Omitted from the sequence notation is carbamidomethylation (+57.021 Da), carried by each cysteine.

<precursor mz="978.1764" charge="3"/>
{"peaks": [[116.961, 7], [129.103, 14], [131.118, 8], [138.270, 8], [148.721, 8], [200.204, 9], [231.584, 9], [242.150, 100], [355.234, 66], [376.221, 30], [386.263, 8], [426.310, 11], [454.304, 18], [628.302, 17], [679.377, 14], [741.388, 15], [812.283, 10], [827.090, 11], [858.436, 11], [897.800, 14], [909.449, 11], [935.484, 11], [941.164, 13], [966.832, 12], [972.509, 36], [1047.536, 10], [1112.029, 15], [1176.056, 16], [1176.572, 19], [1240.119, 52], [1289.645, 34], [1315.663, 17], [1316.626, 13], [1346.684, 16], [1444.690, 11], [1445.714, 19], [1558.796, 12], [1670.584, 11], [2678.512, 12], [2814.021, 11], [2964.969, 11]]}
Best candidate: LQLVKEEYITSALESTEEKLHDAASK, probability 0.90
PTMs: none
Molecular formula: C128H210N32O46
Precursor mass error: -0.1 ppm
Protein's organism: Homo sapiens
Order not fixed by the main ion series: L1-Q2, E6-T10, S11-L13, S15-K19, H21-D22, A23-K26
Explained peaks:
376.22  y4
628.30  y6
741.39  y7
1315.66  y12
1444.69  y13
858.44  y16^2
1176.06  y21^2
1240.12  y22^2
1289.65  y23^2
897.80  y24^3
242.15  b2
355.23  b3
454.30  b4
129.10  y1-H2O
679.38  b12-H2O^2
426.31  a4
972.51  prec-NH3^3

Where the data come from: Sampled organism(s): Homo sapiens. The sample: strain: HEK293; material: cells; extract: anti-FLAG immunoprecipitate. Digestion: trypsin. Fragmentation method: HCD.